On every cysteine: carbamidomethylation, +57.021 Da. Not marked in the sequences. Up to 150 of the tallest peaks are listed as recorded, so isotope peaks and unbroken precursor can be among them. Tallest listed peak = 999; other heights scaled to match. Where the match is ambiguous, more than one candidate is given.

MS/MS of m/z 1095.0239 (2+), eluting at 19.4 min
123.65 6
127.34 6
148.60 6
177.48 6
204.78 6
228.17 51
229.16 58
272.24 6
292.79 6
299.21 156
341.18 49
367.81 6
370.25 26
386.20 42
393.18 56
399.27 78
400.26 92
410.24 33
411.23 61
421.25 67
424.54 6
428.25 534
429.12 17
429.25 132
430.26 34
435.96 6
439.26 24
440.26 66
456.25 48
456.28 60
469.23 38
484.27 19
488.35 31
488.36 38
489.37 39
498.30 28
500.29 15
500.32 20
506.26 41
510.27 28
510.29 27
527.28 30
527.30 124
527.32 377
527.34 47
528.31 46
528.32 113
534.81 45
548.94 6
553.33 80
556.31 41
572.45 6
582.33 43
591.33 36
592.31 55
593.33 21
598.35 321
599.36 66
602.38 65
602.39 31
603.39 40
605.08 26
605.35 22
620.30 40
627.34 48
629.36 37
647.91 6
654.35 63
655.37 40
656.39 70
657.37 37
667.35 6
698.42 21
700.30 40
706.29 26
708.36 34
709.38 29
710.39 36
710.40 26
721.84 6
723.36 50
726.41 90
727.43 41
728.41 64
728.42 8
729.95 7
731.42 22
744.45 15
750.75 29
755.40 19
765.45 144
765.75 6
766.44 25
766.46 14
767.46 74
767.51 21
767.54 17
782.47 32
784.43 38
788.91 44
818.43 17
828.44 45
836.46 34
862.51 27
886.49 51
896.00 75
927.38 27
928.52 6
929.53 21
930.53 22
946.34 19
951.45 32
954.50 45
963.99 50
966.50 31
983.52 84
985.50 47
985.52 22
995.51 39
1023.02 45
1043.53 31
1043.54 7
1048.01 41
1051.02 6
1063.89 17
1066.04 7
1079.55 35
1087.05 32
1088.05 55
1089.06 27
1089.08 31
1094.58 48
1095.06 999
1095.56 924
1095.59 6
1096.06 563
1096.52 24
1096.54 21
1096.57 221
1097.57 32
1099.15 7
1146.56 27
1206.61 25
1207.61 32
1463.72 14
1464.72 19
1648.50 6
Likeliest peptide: AQVEVAQQEYDYYNDLLK
Confidence: 99%
Mods: none
Molecular formula: C98H145N23O34
Calculated mass: 2188.0324 Da
Precursor mass error: +0.4 ppm
Bond coverage: 11 of 17
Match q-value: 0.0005
Neutral mass: 2188.033 Da
Stretches of unproven order: A1-Q2, Q8-E9, D11-Y12, D15-K18
Assignments: y4 at 488.36; y5 at 602.38; y6 at 765.45; y8 at 1043.53; y9 at 1206.61; y11 at 1463.72; y16++ at 995.51; b3 at 299.21; b4 at 428.25; b5 at 527.32; b6 at 598.35; b7 at 726.41; b9 at 983.52; b10 at 1146.56; y11-H2O++ at 723.36; b4-H2O at 410.24; b4-NH3 at 411.23; b5-NH3 at 510.27; b7-H2O at 708.36; b8-H2O at 836.46; b9-NH3 at 966.50; a4 at 400.26; a7 at 698.42; b4 M+1 at 429.12; b6 M+1 at 599.36; b7 M+1 at 727.43

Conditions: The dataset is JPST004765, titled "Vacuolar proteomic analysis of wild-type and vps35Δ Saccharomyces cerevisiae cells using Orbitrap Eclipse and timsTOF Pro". The sample under study is from Saccharomyces cerevisiae. Sample details: strain: BY4741; material: isolated vacuoles; genotype: vps35 deletion; time: stationary phase. Enzymatic digestion was performed using trypsin. The fragment scans are low resolution (about ±0.5 m/z).